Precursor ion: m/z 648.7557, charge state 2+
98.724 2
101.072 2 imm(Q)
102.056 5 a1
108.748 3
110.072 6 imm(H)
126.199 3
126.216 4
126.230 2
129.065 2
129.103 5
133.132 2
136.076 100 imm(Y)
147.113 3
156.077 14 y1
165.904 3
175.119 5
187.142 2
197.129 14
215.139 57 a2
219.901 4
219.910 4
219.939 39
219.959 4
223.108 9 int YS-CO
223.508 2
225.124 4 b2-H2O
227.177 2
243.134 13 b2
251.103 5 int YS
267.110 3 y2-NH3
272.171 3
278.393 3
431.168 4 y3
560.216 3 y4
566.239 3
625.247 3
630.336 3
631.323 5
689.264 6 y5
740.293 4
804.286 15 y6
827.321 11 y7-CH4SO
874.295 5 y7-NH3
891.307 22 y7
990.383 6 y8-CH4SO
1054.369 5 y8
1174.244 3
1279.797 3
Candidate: ELYSDEEM(+15.99)QH
Probability: 99%
Modifications: oxidation on M8; Chemical formula: C53H77N13O23S; Calculated monoisotopic mass: 1295.4976 Da; Explained intensity: 69%; Bond coverage: 7 of 9; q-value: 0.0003; From protein: Ryanodine receptor (RyR, Q24498); Protein's organism: Drosophila melanogaster

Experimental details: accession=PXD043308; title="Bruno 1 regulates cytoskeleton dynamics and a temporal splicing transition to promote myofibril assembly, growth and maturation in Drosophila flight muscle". The specimen is from Drosophila melanogaster. Sample details: material: flight muscle. The sample was digested using trypsin. Mass spectrometer Q Exactive HF, fragmentation HCD.